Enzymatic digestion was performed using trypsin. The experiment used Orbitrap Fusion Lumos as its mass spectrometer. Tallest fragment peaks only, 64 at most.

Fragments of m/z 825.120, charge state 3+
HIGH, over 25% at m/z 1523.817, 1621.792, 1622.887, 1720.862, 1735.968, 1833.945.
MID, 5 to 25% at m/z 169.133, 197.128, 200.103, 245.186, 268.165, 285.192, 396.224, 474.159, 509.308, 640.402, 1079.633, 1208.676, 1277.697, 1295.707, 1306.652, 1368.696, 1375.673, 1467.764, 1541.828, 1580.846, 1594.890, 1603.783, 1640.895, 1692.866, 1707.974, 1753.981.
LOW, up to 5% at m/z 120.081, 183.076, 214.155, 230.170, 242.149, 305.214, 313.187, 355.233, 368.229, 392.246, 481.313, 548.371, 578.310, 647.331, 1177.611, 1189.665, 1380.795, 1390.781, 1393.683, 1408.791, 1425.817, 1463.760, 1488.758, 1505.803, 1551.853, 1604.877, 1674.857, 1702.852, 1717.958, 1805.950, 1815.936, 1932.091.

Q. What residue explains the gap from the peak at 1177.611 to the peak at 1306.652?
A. The interval measures 129.041 and matches glutamate (E), residue mass 129.043.

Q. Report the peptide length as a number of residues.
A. Peptide length = 17 residues.

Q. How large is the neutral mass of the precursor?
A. Evaluating 3 × (m/z − 1.00728) gives 2472.338 Da.

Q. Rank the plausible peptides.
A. [TMTpro]-SGES[Phospho]K[TMTpro]ESLDVIPVAQLL
Estimated probability: 99%
Alternatives: nothing close

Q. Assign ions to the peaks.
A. y2+ 245.186 | y6+ 640.402 | b1+ 392.246 | b3+ 578.310 | b5+ 1177.611 | b6+ 1306.652 | b7+ 1393.683 | b9+ 1621.792 | b10+ 1720.862 | b11+ 1833.945 | y3-H2O+ 355.233 | b4-H3PO4+ 647.331 | b5-H3PO4+ 1079.633 | b6-H3PO4+ 1208.676 | b7-H3PO4+ 1295.707 | b7-H2O+ 1375.673 | b8-H3PO4+ 1408.791 | b8-H2O+ 1488.758 | b9-H3PO4+ 1523.817 | b9-H2O+ 1603.783 | b10-H3PO4+ 1622.887 | b10-H2O+ 1702.852 | b11-H3PO4+ 1735.968 | b11-H2O+ 1815.936 | b13-H3PO4+ 1932.091 | a10+ 1692.866 | a11+ 1805.950 | int(PV-CO) 169.133 | int(PV) 197.128 | int(AQ) 200.103 | int(QL-CO) 214.155 | int(QL) 242.149 | int(PVA) 268.165 | int(AQL) 313.187 | int(PVAQ) 396.224 | int(PVAQL) 509.308 | intact tag 305.214